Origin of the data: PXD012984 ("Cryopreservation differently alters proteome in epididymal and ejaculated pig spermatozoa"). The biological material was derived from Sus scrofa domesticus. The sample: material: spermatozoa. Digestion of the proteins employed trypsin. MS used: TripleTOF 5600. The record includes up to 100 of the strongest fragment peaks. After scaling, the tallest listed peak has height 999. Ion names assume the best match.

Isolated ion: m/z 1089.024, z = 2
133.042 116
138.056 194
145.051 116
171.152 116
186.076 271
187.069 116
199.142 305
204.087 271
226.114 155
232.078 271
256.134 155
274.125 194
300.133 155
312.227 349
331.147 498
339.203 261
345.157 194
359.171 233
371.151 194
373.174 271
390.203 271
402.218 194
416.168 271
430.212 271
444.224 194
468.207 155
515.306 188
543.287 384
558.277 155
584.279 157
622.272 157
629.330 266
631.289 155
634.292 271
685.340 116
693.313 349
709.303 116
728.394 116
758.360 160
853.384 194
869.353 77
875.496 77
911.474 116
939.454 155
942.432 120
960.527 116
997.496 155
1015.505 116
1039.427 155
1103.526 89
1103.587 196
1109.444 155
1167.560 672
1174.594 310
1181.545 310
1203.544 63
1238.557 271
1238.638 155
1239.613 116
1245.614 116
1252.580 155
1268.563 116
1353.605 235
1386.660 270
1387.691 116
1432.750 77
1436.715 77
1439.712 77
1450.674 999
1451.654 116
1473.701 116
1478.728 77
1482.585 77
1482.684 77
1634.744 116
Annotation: 390.20: y3, 693.31: y6, 1167.56: y10, 584.28: y10++, 1353.61: y12, 1450.67: y13, 1634.74: y15, 853.38: y16++, 199.14: b2, 312.23: b3, 543.29: b5, 939.45: b9, 373.17: y3-NH3, 1386.66: y13-CH4SO, 1473.70: y14-CH4SO, 171.15: a2, 345.16: internal-IC[Carbamidomethyl]A, 371.15: internal-SPDA, 444.22: internal-VIC[Carbamidomethyl]A, 468.21: internal-PSPDA, 622.27: internal-PMFVM[Oxidation], 133.04: imm(C(cam))
Match: VVIC[Carbamidomethyl]APSPDAPMFVM[Oxidation]GVNEK
Probability: 98%
Other possibilities: none
Formula: C95H153N23O29S3
Calculated monoisotopic mass: 2176.0367 Da
Intensity explained: 40%
Backbone bonds with an ion: 10 of 19
Precursor neutral mass: 2176.033 Da